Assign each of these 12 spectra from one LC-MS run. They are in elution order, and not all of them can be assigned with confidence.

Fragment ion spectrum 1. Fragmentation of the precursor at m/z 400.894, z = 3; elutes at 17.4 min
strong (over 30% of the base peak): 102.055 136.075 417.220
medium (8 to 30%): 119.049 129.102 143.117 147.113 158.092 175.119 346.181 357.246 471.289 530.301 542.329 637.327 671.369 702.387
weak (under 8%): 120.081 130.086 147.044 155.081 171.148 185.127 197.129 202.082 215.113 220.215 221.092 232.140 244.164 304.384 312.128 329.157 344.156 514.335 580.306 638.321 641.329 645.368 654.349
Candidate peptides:
* TK[Methyl]LNAELANGR 45%
* TK[Methyl]LNAEIANGR 40%
Mass alone cannot separate the I and L versions.
Labelled peaks (best match): 102.055 imm. E | 158.092 y1-NH3 | 175.119 y1 | 185.127 LA internal | 215.113 y2-NH3 | 232.140 y2 | 244.164 b2 | 329.157 y3-NH3 | 346.181 y3 | 357.246 b3 | 417.220 y4 | 471.289 b4 | 514.335 a5 | 530.301 y5 | 542.329 b5 | 641.329 y6-H2O | 654.349 b6-NH3 | 671.369 b6

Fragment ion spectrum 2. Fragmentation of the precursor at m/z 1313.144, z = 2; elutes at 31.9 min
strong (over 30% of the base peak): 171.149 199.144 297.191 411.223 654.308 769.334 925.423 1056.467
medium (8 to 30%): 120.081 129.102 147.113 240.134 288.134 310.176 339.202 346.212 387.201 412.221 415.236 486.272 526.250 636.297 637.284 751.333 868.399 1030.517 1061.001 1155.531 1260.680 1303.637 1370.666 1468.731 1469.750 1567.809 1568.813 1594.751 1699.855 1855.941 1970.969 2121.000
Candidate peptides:
* VVFSAPAKDDSHTIVMGVN[Deamidated]QDTYK via the M+2 peak 90%
Calculated mass: 2622.2636 Da
Labelled peaks: 120.081 imm. F | 129.102 y1-H2O | 147.113 y1 | 171.149 a2 | 199.144 b2 | 240.134 APA internal | 297.191 PAK internal | 310.176 y2 | 346.212 b3 | 411.223 y3 | 412.221 PAKD internal | 415.236 b4-H2O | 486.272 b5-H2O | 526.250 y4 | 636.297 y5-H2O | 637.284 y5-NH3 | 654.308 y5 | 769.334 y6 | 868.399 y7 | 925.423 y8 | 1030.517 b10 | 1056.467 y9 | 1155.531 y10 | 1468.731 b14 | 1567.809 b15 | 1568.813 b15 M+1

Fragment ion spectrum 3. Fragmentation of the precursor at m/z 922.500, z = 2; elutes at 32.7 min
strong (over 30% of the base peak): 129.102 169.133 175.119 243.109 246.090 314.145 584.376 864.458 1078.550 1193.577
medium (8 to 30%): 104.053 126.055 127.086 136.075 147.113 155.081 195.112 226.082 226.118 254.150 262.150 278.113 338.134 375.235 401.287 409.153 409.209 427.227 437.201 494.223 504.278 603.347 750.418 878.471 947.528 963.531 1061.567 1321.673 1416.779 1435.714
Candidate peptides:
* NQAILEINPEHPVIQK via the M+1 peak 85%
* another sequence or form 15%
Calculated mass: 1841.9999 Da
Labelled peaks: 129.102 y1-H2O | 147.113 y1 | 226.082 b2-NH3 | 243.109 b2 | 314.145 b3 | 427.227 b4 | 584.376 y5 | 878.471 b8-H2O | 947.528 y8 | 1061.567 y9 | 1416.779 y12

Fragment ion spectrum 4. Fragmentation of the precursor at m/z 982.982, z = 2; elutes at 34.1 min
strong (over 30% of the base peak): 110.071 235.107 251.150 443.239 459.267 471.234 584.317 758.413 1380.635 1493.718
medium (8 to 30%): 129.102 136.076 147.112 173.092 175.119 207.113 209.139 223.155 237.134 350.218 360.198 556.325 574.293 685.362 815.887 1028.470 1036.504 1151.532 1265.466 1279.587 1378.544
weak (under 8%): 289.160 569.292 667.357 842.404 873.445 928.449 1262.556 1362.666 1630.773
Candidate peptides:
* AYVHLTQDYDALDVANR via the M+1 peak 99%
Calculated mass: 1962.9436 Da
Labelled peaks: 110.071 imm. H | 136.076 imm. Y | 175.119 y1 | 207.113 a2 | 209.139 VH-CO internal | 223.155 HL-CO internal | 235.107 b2 | 237.134 VH internal | 251.150 HL internal | 289.160 y2 | 350.218 VHL internal | 360.198 y3 | 443.239 a4 | 459.267 y4 | 471.234 b4 | 556.325 a5 | 574.293 y5 | 584.317 b5 | 667.357 b6-H2O | 685.362 b6 | 758.413 y7 | 815.887 y14++ | 873.445 y8 | 928.449 b8 | 1036.504 y9 | 1151.532 y10 | 1262.556 y11-NH3 | 1279.587 y11 | 1380.635 y12 | 1493.718 y13 | 1630.773 y14

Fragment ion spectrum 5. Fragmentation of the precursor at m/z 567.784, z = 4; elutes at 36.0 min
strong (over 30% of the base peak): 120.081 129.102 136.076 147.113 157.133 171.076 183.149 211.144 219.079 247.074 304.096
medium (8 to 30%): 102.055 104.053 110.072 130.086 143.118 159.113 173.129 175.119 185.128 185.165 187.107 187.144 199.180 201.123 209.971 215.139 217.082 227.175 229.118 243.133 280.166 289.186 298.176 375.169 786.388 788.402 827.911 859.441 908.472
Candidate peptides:
* DMGVPLSVLEQ[Deamidated]THAAHYQAAK via the M+1 peak 85%
* another sequence or form 15%
Calculated mass: 2266.1052 Da
Labelled peaks: 102.055 imm. E | 104.053 imm. M | 110.072 imm. H | 129.102 y1-H2O | 130.086 y1-NH3 | 136.076 imm. Y | 147.113 y1 | 201.123 y2-NH3 | 219.079 a2 | 247.074 b2 | 280.166 PLS-H2O internal | 289.186 y3 | 298.176 PLS internal | 304.096 b3 | 788.402 y7 | 827.911 y15++ | 859.441 y8

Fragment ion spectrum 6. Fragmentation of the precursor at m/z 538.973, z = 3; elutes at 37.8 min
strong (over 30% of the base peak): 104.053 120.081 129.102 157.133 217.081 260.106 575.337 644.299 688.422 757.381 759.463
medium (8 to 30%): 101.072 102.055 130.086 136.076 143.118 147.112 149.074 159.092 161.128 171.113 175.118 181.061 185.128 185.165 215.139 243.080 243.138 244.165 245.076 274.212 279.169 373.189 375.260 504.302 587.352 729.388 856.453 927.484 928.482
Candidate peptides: none found

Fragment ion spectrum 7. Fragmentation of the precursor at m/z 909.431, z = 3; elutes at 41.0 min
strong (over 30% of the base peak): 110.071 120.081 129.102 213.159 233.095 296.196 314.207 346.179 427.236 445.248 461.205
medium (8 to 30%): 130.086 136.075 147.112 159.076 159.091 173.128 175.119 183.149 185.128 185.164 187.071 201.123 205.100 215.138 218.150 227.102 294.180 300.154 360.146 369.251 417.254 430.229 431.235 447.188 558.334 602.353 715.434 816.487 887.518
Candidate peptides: not identified

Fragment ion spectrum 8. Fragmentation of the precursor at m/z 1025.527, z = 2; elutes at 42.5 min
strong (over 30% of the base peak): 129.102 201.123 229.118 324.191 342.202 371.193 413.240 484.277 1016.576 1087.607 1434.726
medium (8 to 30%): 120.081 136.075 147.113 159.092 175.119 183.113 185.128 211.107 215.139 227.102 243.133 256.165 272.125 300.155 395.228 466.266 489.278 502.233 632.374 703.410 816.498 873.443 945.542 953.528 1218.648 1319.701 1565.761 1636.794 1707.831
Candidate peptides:
* EVIAAMDTMAAELATQQKK via the M+1 peak 99%
Calculated mass: 2048.0282 Da
Labelled peaks: 129.102 y1-H2O | 147.113 y1 | 185.128 IA internal | 201.123 a2 | 211.107 b2-H2O | 215.139 EL-CO internal | 229.118 b2 | 243.133 EL internal | 256.165 IAA internal | 272.125 AAE internal | 324.191 b3-H2O | 342.202 b3 | 395.228 b4-H2O | 413.240 b4 | 466.266 b5-H2O | 484.277 b5 | 632.374 y5 | 703.410 y6 | 816.498 y7 | 945.542 y8 | 1016.576 y9 | 1087.607 y10 | 1218.648 y11 | 1319.701 y12 | 1434.726 y13 | 1565.761 y14 | 1636.794 y15 | 1707.831 y16

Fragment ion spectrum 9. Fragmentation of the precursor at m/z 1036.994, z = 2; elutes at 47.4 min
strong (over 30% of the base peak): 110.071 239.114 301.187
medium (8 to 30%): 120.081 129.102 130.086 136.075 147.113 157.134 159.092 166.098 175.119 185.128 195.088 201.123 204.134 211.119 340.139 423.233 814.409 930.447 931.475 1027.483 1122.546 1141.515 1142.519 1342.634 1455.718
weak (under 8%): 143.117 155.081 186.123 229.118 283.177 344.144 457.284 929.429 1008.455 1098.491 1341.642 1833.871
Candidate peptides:
* MSAFDVIWHGEGGLDGVPGK via the M+1 peak 80%
* another sequence or form 20%
Labelled peaks: 110.071 imm. H | 120.081 imm. F | 129.102 y1-H2O | 130.086 y1-NH3 | 147.113 y1 | 155.081 PG internal | 159.092 imm. W | 186.123 y2-H2O | 195.088 HG internal | 201.123 LD-CO internal | 204.134 y2 | 229.118 LD internal | 283.177 y3-H2O | 301.187 y3 | 1122.546 y12

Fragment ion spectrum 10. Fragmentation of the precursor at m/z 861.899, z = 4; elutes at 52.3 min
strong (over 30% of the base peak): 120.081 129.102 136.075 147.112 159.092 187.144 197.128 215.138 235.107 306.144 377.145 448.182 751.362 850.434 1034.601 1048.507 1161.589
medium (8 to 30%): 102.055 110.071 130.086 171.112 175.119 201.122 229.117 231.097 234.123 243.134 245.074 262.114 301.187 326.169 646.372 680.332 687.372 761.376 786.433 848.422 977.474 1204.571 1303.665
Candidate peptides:
* EDFGGPESAWHGHADPNLTYAVELVATM[Oxidation]GLDK via the M+1 peak 30%
* EDFGGPESAWHGHADPN[Deamidated]LTYAVELVATM[Oxidation]GLDK 30%
* another sequence or form 40%
Deamidation and a 13C precursor both add about 1 Da.
Labelled peaks (best match): 102.055 a1 | 110.071 imm. H | 120.081 imm. F | 129.102 y1-H2O | 130.086 y1-NH3 | 136.075 imm. Y | 147.112 y1 | 159.092 imm. W | 245.074 b2 | 377.145 DFGG internal | 680.332 y6 | 751.362 y7 | 786.433 y8-CH4SO | 850.434 y8

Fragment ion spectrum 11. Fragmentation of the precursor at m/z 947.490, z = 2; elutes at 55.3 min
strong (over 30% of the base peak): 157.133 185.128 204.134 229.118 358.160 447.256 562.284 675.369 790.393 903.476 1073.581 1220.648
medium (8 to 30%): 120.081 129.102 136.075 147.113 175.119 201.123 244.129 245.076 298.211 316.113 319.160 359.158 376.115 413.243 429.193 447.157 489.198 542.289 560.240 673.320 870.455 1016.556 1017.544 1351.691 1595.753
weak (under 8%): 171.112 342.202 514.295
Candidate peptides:
* AIIDEMFGLLDIDKDGK via the M+1 peak 99%
Calculated mass: 1891.9601 Da
Labelled peaks: 120.081 imm. F | 129.102 y1-H2O | 147.113 y1 | 157.133 a2 | 171.112 GL internal | 185.128 b2 | 201.123 ID-CO internal | 204.134 y2 | 229.118 ID internal | 244.129 DK internal | 245.076 DE internal | 298.211 b3 | 319.160 y3 | 342.202 IID internal | 358.160 IDE internal | 359.158 DKD internal | 376.115 DEM internal | 413.243 b4 | 447.256 y4 | 489.198 IDEM internal | 542.289 b5 | 562.284 y5 | 673.320 b6 | 675.369 y6 | 790.393 y7 | 903.476 y8 | 1016.556 y9 | 1073.581 y10 | 1220.648 y11 | 1351.691 y12 | 1595.753 y14

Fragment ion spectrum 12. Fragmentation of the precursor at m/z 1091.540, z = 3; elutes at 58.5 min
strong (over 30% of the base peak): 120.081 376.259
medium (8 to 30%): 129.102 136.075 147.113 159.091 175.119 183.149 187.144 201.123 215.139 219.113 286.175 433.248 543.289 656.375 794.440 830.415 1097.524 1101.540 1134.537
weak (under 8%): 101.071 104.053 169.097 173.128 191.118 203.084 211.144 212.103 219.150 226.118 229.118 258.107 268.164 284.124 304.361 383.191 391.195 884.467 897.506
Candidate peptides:
* TIAFVEGSLSPNPITFKEEDGMDFQATTVK 30%
* TIAFVEGSLSPNPLTFKEEDGMDFQATTVK 30%
* another sequence or form 40%
Mass alone cannot separate the I and L versions.
Labelled peaks (best match): 101.071 imm. Q | 104.053 imm. M | 120.081 imm. F | 129.102 y1-H2O | 147.113 y1 | 187.144 a2 | 215.139 b2 | 268.164 b3-H2O | 286.175 b3 | 433.248 b4 | 794.440 y7 | 1097.524 y10 | 1134.537 y20++

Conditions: Sample organism: Prorocentrum donghaiense. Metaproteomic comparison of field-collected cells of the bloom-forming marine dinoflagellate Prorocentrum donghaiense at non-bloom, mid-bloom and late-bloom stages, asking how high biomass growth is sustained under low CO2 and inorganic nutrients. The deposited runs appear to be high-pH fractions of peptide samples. Recorded for this sample: material: cells (field phytoplankton); setting: coastal sea, dinoflagellate bloom area; extract: tryptic peptides, high-pH reversed-phase fraction. The proteins underwent trypsin digestion. These are HCD spectra acquired on Q Exactive HF.